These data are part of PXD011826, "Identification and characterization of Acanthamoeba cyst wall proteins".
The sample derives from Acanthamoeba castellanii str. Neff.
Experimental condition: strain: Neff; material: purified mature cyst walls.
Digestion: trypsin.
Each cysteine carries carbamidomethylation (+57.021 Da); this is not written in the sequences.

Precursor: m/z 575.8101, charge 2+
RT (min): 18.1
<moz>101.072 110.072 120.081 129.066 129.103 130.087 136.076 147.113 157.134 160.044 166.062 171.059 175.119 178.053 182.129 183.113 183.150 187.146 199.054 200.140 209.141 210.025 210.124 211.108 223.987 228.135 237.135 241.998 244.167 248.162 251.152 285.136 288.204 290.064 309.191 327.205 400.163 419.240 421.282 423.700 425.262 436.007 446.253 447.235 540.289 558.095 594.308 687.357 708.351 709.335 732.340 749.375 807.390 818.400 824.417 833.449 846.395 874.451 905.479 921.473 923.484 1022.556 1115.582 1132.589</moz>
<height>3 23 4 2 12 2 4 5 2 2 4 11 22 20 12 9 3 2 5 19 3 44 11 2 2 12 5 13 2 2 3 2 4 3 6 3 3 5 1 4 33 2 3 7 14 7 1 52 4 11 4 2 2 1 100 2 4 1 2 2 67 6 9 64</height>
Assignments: 175.12: y1 +R; 288.20: y2 +I; 425.26: y3 +H; 540.29: y4 +D; 687.36: y5 +F; 824.42: y6 +H; 923.48: y7 +V; 1022.56: y8 +V; 228.14: b2 +QV; 327.21: b3 +V; 807.39: y6-NH3; 905.48: y7-H2O; 210.12: b2-H2O; 211.11: b2-NH3; 309.19: b3-H2O; 446.25: b4-H2O; 447.24: b4-NH3; 594.31: b5-NH3; 708.35: b6-H2O; 709.34: b6-NH3; 846.40: b7-NH3; 423.70: b7-NH3 2+; 101.07: a1; 200.14: a2; 209.14: int(VH-CO); 237.14: int(VH); 251.15: int(HI); 285.14: int(HF); 400.16: int(HFD); 110.07: imm H; 120.08: imm F
Peptide candidates:
* QVVHFDHIR - 0.99
Modified residues: none; Elemental formula: C52H79N17O13; Calculated monoisotopic mass: 1149.6043 Da; Backbone bonds with an ion: 8 of 8; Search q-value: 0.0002; Protein: F-actin-capping protein subunit alpha (ACA1_265330, L8H1E5)